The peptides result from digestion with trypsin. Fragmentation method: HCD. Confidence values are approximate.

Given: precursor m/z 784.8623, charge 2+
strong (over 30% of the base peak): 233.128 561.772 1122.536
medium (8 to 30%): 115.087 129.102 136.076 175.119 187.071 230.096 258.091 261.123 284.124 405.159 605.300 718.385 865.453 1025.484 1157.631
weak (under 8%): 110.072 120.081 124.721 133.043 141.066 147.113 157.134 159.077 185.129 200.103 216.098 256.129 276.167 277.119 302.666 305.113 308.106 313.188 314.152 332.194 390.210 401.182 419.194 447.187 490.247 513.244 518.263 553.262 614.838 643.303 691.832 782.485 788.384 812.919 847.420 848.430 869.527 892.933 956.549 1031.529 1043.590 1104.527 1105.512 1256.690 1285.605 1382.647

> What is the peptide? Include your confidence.
GEPYPC(+57.02)FLSQNTR [high, 99%]

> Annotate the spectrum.
  120.081 imm(F)
  133.043 imm(C(cam))
  136.076 imm(Y)
  159.077 a(2)+
  175.119 y(1)+
  187.071 b(2)+
  216.098 int(SQ)
  230.096 int(PC(+57.02)-CO)
  233.128 int(PY-CO)
  256.129 a(3)+
  258.091 int(PC(+57.02))
  261.123 int(PY)
  276.167 y(2)+
  284.124 b(3)+
  308.106 int(C(+57.02)F)
  390.210 y(3)+
  405.159 int(PC(+57.02)F)
  419.194 a(4)+
  447.187 b(4)+
  513.244 y(8)++
  553.262 y(9)-NH3++
  561.772 y(9)++
  605.300 y(5)+
  643.303 y(10)++
  691.832 y(11)++
  718.385 y(6)+
  848.430 y(7)-NH3+
  865.453 y(7)+
  1025.484 y(8)+
  1104.527 y(9)-H2O+
  1105.512 y(9)-NH3+
  1122.536 y(9)+
  1285.605 y(10)+
  1382.647 y(11)+
Likely also present: IAQVNSSSGPVQLLR/2 at m/z 784.94, with b(2)+ 185.129, b(3)+ 313.188, y(7)+ 782.485, y(9)+ 956.549, y(10)+ 1043.590, y(11)+ 1157.631, y(12)+ 1256.690